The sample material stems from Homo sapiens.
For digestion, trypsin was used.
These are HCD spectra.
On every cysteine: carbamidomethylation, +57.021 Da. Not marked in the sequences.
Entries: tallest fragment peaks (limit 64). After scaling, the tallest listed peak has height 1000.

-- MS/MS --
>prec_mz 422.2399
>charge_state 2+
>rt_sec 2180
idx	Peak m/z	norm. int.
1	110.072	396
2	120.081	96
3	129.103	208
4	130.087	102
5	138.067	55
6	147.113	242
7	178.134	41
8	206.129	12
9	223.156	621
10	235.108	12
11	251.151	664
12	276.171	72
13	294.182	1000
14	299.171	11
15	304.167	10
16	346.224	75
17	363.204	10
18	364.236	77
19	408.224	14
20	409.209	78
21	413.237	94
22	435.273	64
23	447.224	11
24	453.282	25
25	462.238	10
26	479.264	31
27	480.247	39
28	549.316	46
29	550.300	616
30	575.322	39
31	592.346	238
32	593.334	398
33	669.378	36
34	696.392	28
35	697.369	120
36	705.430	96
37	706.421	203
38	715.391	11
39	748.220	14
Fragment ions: immonium H at 110.072, immonium F at 120.081, y(1)-H2O at 129.103, y(1)-NH3 at 130.087, y(1) at 147.113, a(2) at 223.156, b(2) at 251.151, y(2)-H2O at 276.171, y(2) at 294.182, b(3)-H2O at 346.224, b(3) at 364.236, y(3) at 409.209, precursor-H2O++ at 413.237, b(4) at 435.273, internal LAN(+0.98)F at 447.224, y(4)-H2O at 462.238, y(4) at 480.247, b(5) at 550.300, y(5) at 593.334, a(6) at 669.378, b(6) at 697.369, y(6) at 706.421
Interpretation: HILAN(+0.98)FK
Est. probability: 0.99
Runners-up: nothing close
PTMs: deamidation on N5
Molecular formula: C40H62N10O10
Theoretical neutral mass: 842.4650 Da
Mass error: +0.2 ppm
Explained intensity: 88%
Backbone bonds with an ion: 6 of 6
Measured neutral mass: 842.465 Da